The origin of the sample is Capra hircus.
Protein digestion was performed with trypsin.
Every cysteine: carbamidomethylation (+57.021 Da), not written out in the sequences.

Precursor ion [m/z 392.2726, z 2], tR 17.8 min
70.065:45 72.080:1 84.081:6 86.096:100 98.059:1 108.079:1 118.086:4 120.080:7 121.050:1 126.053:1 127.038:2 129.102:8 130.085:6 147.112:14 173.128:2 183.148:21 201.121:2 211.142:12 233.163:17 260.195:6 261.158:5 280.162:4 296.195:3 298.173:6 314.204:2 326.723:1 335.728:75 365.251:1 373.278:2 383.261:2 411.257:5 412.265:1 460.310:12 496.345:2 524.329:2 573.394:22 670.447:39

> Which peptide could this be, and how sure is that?
LPLSILK
Assignment confidence: near certain, 99%

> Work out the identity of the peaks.
- 70.065: immonium P
- 84.081: immonium K-NH3
- 86.096: immonium L/I
- 129.102: y1-H2O
- 130.085: y1-NH3
- 147.112: y1
- 173.128: int. LS-CO
- 183.148: a2
- 201.121: int. LS
- 211.142: b2
- 260.195: y2
- 280.162: int. PLS-H2O
- 296.195: int. LSI-H2O
- 298.173: int. PLS
- 314.204: int. LSI
- 326.723: y6-H2O^2
- 335.728: y6^2
- 373.278: y3
- 383.261: precursor-H2O^2
- 411.257: b4
- 460.310: y4
- 573.394: y5
- 670.447: y6